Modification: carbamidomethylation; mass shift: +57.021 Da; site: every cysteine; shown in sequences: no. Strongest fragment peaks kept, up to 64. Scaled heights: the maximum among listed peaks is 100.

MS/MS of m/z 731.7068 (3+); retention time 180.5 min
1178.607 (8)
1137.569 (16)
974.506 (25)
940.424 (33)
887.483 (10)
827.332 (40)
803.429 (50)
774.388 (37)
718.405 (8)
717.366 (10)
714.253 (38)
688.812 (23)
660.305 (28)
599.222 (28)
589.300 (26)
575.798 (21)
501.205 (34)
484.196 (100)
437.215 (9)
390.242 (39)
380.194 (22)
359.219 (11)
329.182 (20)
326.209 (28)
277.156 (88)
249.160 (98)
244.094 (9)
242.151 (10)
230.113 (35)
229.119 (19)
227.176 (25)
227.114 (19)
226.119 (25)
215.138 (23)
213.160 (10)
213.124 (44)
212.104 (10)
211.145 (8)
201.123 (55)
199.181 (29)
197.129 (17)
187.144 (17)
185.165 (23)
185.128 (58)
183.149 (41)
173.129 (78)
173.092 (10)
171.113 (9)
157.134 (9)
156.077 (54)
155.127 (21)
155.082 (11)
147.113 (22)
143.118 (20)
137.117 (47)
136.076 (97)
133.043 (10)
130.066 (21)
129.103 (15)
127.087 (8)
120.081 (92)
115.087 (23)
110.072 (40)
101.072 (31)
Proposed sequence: YIIVTQVGPGPQILDDPCAH - 0.99
Elemental formula: C98H153N25O30S | Theoretical neutral mass: 2192.0936 Da | Error: +2.3 ppm | Explained intensity: 43% | Backbone bonds with an ion: 12 of 19 | Protein: Diphosphomevalonate decarboxylase (MVD, P53602) | Species: Homo sapiens | Stretches of unproven order: Y1-I2, V4-Q6, P9-Q12, P17-C18
Assignments: 101.072 -> immonium Q, 110.072 -> immonium H, 133.043 -> immonium C(cam), 136.076 -> immonium Y, 156.077 -> y1, 212.104 -> internal-GPG, 227.114 -> y2, 249.160 -> a2, 277.156 -> b2, 329.182 -> internal-VTQ, 380.194 -> internal-PGPQ, 390.242 -> b3, 484.196 -> y4, 599.222 -> y5, 660.305 -> y12^2, 688.812 -> y13^2, 714.253 -> y6, 718.405 -> b6, 827.332 -> y7, 940.424 -> y8

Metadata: Organism of origin: Homo sapiens. Sample conditions: material: formalin-fixed paraffin-embedded tumor tissue; clinical group: diffuse large B-cell lymphoma; mixed: patient tumor and super-SILAC cell line standard; extract: tryptic peptides, strong anion exchange fractionation. The peptide ions were fragmented by HCD.